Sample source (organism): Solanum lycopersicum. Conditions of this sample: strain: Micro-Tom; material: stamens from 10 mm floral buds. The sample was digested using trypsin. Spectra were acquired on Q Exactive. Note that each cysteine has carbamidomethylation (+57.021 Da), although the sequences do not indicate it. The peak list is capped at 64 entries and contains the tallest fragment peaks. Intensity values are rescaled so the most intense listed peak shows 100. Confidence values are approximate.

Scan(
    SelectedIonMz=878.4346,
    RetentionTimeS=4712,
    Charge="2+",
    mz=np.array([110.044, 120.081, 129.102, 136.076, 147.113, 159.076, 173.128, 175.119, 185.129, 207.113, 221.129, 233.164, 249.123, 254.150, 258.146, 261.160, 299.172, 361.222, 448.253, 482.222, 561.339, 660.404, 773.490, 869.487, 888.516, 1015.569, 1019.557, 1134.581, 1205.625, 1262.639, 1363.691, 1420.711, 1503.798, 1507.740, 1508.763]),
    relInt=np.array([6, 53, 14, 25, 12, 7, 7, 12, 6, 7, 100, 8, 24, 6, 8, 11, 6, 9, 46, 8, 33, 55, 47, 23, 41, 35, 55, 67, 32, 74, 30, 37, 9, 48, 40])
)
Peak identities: y1 (175.119) | y3 (361.222) | y4 (448.253) | y5 (561.339) | y6 (660.404) | y7 (773.490) | y8 (888.516) | y9 (1019.557) | y10 (1134.581) | y11 (1205.625) | y12 (1262.639) | y13 (1363.691) | y14 (1420.711) | y15 (1507.740) | b2 (249.123) | a2 (221.129) | internal GT (159.076) | imm. F (120.081)
Likeliest peptide: TFSGTGADMDIVISSVR (99%)
PTMs: none | Chemical formula: C74H122N20O27S | Bond coverage: 14 of 16 | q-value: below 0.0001 | Protein match: 2-isopropylmalate synthase (LOC101245066, K4C627) | Position in protein: 568-584 | Taxon: Solanum lycopersicum